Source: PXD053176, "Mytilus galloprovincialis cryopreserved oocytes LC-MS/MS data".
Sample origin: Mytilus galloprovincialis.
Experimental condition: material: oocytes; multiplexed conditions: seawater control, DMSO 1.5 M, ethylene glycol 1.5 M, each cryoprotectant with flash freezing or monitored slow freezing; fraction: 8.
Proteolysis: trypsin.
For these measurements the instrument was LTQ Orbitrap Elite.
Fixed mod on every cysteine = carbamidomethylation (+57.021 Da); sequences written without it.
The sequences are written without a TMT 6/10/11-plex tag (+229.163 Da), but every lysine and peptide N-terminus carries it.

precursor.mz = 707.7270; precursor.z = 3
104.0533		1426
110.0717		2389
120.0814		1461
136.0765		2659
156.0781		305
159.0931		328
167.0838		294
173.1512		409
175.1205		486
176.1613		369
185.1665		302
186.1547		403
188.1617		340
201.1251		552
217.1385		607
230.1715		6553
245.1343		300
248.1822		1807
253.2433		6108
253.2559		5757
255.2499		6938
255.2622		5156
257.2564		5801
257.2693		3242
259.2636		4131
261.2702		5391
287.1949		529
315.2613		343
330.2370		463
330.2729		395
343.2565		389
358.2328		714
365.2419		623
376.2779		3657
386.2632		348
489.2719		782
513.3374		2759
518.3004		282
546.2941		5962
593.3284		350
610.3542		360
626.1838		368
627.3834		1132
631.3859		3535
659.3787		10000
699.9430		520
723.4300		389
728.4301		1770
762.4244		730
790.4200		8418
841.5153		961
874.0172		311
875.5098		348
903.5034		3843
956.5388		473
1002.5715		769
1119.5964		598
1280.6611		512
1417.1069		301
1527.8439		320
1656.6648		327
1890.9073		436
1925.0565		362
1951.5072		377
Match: GAMGIMLVYDITNHK
Probability correct: 99%
Alternatives: none found
Precursor error: +3.0 ppm; Cleavages seen: 14 of 14; Protein's organism: Mytilus galloprovincialis; Neutral mass: 2120.159 Da; Order not shown by the fragments: none
Fragment assignments: 376.28: y1, 513.34: y2, 627.38: y3, 728.43: y4, 841.52: y5, 956.54: y6, 1119.60: y7, 287.19: b1, 358.23: b2, 489.27: b3, 546.29: b4, 659.38: b5, 790.42: b6, 903.50: b7, 1002.57: b8, 1280.66: b10, 610.35: y3-NH3, 330.24: a2, 518.30: a4, 631.39: a5, 762.42: a6, 875.51: a7, 217.14: IM-CO internal, 245.13: IM internal, 104.05: imm. M, 110.07: imm. H, 136.08: imm. Y, 230.17: tag ion